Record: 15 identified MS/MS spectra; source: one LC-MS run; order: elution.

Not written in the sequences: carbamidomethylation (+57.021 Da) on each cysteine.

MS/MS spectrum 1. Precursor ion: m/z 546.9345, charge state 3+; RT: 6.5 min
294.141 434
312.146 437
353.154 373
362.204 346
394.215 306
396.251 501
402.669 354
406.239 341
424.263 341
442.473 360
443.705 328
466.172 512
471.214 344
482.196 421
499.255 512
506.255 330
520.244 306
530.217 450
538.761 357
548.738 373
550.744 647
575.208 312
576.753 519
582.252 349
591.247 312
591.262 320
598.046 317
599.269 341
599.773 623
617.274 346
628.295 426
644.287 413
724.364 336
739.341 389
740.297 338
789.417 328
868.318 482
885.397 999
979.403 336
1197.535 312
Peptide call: QVTIPSQEQEHSQK
Match confidence: 90%
Peaks accounted for: 885.397: y7; 550.744: y9^2+; 499.255: y4; 312.146: b3-17; 628.295: y5; 482.196: QEHS internal; 353.154: HSQ internal; 362.204: y3; 599.269: y10^2+; 1197.535: y10

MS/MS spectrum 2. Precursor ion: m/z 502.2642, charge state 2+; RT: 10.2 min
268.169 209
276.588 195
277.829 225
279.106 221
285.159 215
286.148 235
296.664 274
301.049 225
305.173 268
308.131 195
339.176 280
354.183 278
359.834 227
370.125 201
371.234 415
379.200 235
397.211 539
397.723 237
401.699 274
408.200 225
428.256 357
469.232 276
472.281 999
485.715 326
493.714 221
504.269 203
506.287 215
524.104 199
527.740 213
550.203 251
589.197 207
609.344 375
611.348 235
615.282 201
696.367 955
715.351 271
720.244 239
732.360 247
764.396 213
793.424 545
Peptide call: (-17.03)-QVPSHTVPR
Match confidence: 99%
Peaks accounted for: 472.281: y4; 696.367: y6; 793.424: y7; 397.211: y7^2+; 371.234: y3; 609.344: y5; 296.664: y5-17^2+; 305.173: y5^2+; 732.360: b7; 615.282: b6-18

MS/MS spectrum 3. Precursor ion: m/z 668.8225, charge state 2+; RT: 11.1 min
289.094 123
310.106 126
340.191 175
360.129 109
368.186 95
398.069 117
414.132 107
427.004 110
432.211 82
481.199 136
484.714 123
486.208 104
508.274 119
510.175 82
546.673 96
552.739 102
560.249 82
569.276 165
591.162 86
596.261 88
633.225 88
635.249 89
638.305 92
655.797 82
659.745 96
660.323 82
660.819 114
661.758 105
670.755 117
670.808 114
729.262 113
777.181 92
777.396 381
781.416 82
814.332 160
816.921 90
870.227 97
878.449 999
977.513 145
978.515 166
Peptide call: AGACVTSESTVVR
Match confidence: 90%
Peaks accounted for: 878.449: y8; 777.396: y7; 978.515: y9 iso1; 569.276: y10^2+; 977.513: y9; 289.094: GAC internal; 360.129: b4; 560.249: b6

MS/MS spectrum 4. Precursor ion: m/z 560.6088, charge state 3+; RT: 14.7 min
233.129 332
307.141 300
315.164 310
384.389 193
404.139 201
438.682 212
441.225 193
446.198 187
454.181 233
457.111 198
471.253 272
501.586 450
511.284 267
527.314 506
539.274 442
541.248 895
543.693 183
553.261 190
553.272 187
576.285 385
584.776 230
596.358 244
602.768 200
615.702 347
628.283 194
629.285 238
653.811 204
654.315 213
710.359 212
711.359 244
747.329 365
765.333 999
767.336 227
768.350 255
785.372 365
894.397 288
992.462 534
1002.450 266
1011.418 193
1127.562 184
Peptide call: LM(+15.99)ISNIVQHSPHCK
Match confidence: 99%
Peaks accounted for: 765.333: y6; 541.248: y4; 992.462: y8; 539.274: prec-64^3+; 747.329: y6-18; 233.129: a2; 315.164: ISN internal; 307.141: y2; 511.284: b5-64; 654.315: y11^2+ iso1; 438.682: y7-17^2+; 710.359: y12^2+; 653.811: y11^2+; 628.283: y5; 553.272: y9^2+

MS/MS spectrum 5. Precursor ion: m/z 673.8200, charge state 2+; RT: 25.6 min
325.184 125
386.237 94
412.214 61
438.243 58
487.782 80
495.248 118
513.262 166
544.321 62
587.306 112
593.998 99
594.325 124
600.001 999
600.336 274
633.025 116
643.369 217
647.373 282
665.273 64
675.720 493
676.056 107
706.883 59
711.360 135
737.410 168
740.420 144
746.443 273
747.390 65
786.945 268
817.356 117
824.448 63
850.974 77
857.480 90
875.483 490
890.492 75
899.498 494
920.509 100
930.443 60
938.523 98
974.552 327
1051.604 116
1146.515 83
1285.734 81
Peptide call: SLDTLDDPDTVR
Match confidence: 90%
Peaks accounted for: 817.356: y7; 587.306: y5; 1146.515: y10; 930.443: y8

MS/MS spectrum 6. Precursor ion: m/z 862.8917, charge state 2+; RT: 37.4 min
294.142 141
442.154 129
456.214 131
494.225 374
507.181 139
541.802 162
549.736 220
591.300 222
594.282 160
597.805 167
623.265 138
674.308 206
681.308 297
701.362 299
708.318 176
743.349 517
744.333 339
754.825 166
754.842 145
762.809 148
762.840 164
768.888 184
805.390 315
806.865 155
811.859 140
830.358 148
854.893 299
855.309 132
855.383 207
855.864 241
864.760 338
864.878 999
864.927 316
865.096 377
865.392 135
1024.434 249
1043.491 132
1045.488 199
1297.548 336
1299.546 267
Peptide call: LSQVCLNTEWAEM(+15.99)K
Match confidence: 90%
Peaks accounted for: 494.225: y4; 1297.548: y10; 701.362: b6; 1024.434: y8; 1045.488: b9; 762.840: y12^2+

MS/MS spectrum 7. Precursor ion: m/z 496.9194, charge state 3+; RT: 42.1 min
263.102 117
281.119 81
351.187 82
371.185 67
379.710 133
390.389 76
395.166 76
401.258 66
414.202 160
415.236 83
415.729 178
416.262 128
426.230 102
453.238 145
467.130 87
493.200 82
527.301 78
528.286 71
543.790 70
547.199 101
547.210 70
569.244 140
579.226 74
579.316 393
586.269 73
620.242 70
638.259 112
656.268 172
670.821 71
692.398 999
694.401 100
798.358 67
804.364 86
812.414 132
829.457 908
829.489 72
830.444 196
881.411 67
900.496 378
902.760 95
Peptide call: LSSDWAHLYLQR
Match confidence: 99%
Peaks accounted for: 692.398: y5; 829.457: y6; 579.316: y4; 900.496: y7; 416.262: y3; 415.236: y6^2+; 543.790: y8^2+

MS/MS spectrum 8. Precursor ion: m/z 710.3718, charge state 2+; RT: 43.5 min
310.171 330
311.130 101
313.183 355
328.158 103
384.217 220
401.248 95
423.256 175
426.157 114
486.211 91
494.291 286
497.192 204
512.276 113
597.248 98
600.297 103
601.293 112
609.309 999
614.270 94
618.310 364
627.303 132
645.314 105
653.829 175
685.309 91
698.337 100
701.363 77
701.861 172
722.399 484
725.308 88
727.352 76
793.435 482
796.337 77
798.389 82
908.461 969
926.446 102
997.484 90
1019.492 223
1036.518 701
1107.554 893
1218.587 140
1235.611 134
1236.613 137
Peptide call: LAQAQDALDALYK
Match confidence: 99%
Peaks accounted for: 908.461: y8; 1107.554: y10; 1036.518: y9; 722.399: y6; 793.435: y7; 618.310: y11^2+; 313.183: b3; 310.171: y2; 494.291: y4; 1019.492: y9-17; 384.217: b4; 423.256: y3; 653.829: y12^2+; 701.861: prec-17^2+; 1218.587: y11-17; 1236.613: y11 iso1; 1235.611: y11; 627.303: b6; 512.276: b5; 645.314: y12-17^2+; 328.158: QAQ internal; 926.446: b9; 698.337: b7; 997.484: b10; 701.363: prec-18^2+

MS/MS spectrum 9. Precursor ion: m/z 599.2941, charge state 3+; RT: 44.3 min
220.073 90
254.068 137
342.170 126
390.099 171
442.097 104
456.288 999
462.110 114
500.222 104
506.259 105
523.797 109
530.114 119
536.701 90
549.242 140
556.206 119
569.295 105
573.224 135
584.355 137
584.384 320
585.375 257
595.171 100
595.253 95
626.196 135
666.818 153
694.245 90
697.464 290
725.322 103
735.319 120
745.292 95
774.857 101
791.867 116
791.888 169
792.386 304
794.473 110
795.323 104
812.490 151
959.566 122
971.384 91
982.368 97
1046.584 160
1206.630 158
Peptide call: VNFNDCSFDLKPLAR
Match confidence: 99%
Peaks accounted for: 456.288: y4; 584.384: y5; 792.386: y13^2+ iso1; 697.464: y6; 791.888: y13^2+; 1046.584: y9; 1206.630: y10; 812.490: y7; 573.224: b5-17; 959.566: y8; 794.473: y7-18; 523.797: y9^2+

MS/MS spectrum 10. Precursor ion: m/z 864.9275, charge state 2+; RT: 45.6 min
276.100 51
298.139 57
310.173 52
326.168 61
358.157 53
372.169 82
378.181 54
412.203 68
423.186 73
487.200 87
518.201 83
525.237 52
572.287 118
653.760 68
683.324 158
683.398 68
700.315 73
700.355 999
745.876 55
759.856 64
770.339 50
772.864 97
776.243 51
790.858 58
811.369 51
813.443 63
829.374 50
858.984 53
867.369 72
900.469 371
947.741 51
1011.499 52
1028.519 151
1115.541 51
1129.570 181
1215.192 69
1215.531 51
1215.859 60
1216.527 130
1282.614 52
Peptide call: ELEDLTQSLPVGADNK
Match confidence: 90%
Peaks accounted for: 700.355: y7; 900.469: y9; 1129.570: y11; 683.324: b6-18; 1028.519: y10; 487.200: b4; 372.169: b3; 813.443: y8; 358.157: LED internal; 1011.499: b9-18; 811.369: b7-18; 829.374: b7

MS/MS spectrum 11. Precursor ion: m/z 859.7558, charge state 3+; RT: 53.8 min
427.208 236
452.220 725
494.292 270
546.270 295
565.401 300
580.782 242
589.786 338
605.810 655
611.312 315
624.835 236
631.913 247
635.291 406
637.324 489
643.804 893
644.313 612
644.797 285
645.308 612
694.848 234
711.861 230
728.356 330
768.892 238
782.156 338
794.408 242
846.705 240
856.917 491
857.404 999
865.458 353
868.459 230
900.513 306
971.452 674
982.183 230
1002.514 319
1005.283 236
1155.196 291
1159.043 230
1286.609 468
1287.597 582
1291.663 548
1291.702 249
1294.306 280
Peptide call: LSHSIQQAPESLPFANEYLNYR
Match confidence: 90%
Peaks accounted for: 857.404: y6; 643.804: y10^2+; 452.220: y3; 971.452: y7; 1291.663: b12; 856.917: y14^2+; 637.324: b12-18^2+; 1286.609: y10; 635.291: y10-17^2+; 865.458: b8; 589.786: b11^2+; 728.356: y5; 546.270: b10^2+; 580.782: b11-18^2+; 794.408: b7; 694.848: b13^2+

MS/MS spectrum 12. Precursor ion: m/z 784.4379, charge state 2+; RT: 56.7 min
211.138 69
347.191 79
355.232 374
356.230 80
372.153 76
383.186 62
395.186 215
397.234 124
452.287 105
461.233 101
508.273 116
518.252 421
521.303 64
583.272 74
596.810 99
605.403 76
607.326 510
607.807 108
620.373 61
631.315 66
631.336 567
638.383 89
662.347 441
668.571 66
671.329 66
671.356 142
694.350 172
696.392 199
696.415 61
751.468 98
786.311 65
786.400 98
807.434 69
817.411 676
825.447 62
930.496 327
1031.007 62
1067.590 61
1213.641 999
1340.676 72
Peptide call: LLQPSVIWIGNAEK
Match confidence: 99%
Peaks accounted for: 1213.641: y11; 817.411: y7; 631.336: y6; 607.326: y11^2+; 662.347: y12-18^2+; 518.252: y5; 355.232: b3; 930.496: y8; 671.356: y12^2+; 452.287: b4; 461.233: y4; 751.468: b7; 638.383: b6; 347.191: y3; 521.303: b5-18; 620.373: b6-18

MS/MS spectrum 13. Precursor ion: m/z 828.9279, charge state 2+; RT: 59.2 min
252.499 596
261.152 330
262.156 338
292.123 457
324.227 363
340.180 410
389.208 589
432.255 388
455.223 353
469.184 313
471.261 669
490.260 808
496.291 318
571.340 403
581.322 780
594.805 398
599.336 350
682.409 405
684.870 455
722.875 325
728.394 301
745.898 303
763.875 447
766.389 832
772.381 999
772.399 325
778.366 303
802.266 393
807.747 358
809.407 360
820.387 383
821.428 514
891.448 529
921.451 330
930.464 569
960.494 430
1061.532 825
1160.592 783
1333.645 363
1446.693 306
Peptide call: LPIEQFYYLTQNK
Match confidence: 99%
Peaks accounted for: 490.260: y4; 581.322: b5; 389.208: y3; 891.448: b7; 763.875: y12-17^2+; 324.227: b3; 1333.645: y10; 261.152: y2; 772.399: y12^2+; 728.394: b6

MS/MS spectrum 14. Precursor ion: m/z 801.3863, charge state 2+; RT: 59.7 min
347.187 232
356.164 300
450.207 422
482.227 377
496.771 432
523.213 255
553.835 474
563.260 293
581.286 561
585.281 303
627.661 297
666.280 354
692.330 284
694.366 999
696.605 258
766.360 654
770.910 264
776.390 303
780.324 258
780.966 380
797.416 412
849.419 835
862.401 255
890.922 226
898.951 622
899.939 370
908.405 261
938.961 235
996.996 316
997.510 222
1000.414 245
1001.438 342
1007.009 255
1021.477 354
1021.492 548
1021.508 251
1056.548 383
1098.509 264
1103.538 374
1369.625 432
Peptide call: (-17.03)-QIEQVLIESEQM(+15.99)R
Match confidence: 90%
Peaks accounted for: 694.366: b6; 581.286: b5; 1021.492: y8; 450.207: y3; 1103.538: y9-17; 666.280: y5; 908.405: y7

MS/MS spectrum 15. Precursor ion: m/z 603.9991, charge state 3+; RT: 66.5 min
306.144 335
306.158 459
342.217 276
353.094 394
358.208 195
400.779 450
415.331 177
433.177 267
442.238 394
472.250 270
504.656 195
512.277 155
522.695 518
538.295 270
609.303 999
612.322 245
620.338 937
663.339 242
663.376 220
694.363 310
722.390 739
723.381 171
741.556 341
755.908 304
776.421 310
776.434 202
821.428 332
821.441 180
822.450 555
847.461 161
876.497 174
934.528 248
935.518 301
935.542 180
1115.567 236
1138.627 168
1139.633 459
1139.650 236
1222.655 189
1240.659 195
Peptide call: AAAPLFTGFLVLHAEPR
Match confidence: 90%
Peaks accounted for: 609.303: y5; 620.338: y11^2+; 722.390: y6; 306.144: FTG internal; 472.250: y4; 934.528: y8; 358.208: PLF internal; 1222.655: y11-17; 821.441: y7; 1138.627: y10

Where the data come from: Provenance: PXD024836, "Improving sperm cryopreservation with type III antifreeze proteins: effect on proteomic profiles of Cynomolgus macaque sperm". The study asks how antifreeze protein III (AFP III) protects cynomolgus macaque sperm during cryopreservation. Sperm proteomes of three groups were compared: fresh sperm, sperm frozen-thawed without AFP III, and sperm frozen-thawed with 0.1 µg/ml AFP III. Experimental condition: organism: Macaca fascicularis; material: sperm. Digest: trypsin. Run on timsTOF Pro.